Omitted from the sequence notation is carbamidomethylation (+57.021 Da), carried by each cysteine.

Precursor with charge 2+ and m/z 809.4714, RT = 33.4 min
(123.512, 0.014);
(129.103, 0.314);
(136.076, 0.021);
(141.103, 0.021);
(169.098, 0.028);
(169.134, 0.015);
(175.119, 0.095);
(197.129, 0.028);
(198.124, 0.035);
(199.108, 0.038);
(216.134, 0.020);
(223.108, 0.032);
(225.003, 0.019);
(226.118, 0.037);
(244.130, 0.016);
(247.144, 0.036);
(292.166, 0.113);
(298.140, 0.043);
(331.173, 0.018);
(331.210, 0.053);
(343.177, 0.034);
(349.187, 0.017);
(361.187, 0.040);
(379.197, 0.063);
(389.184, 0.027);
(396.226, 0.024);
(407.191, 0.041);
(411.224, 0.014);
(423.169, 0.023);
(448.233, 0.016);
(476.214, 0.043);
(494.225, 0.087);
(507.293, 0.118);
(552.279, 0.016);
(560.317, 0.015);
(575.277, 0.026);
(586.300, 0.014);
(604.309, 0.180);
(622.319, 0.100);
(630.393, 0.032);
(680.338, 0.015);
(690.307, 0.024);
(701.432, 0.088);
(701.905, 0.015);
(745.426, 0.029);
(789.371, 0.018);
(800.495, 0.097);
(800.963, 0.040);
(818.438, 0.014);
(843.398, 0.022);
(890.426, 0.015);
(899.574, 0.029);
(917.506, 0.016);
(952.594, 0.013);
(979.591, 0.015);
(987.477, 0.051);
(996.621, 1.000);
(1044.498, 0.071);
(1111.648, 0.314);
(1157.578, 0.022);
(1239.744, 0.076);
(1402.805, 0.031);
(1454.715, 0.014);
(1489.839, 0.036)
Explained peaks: 175.119 y1 | 630.393 y5 | 701.432 y6 | 800.495 y7 | 899.574 y8 | 996.621 y9 | 1111.648 y10 | 1239.744 y11 | 1402.805 y12 | 701.905 y12 2+ | 1489.839 y13 | 745.426 y13 2+ | 216.134 b2 | 379.197 b3 | 507.293 b4 | 622.319 b5 | 818.438 b7 | 917.506 b8 | 979.591 y9-NH3 | 198.124 b2-H2O | 199.108 b2-NH3 | 361.187 b3-H2O | 604.309 b5-H2O | 800.963 parent-NH3 2+ | 169.134 int PV-CO | 197.129 int PV | 244.130 int KD | 292.166 int YK | 407.191 int YKD | 411.224 int DPVV | 494.225 int SYKD | 136.076 imm Y
Assignment: KSYKDPVVATQIIR
Match confidence: almost certain, 99%
Mods: none; Calculated mass: 1616.9250 Da; Intensity explained: 72%; From protein: Lysyl oxidase family protein (OGH68_17655, A0ABY6IB94); Position in protein: 84-97; Organism: Streptomyces peucetius; Stretches of unproven order: T10-I13

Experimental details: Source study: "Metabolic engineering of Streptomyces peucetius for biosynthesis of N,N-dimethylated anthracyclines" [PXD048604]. The specimen is from Streptomyces peucetius subsp. caesius. Proteolysis was carried out with trypsin. Mass spectrometer: Q Exactive HF. Fragmentation method: HCD.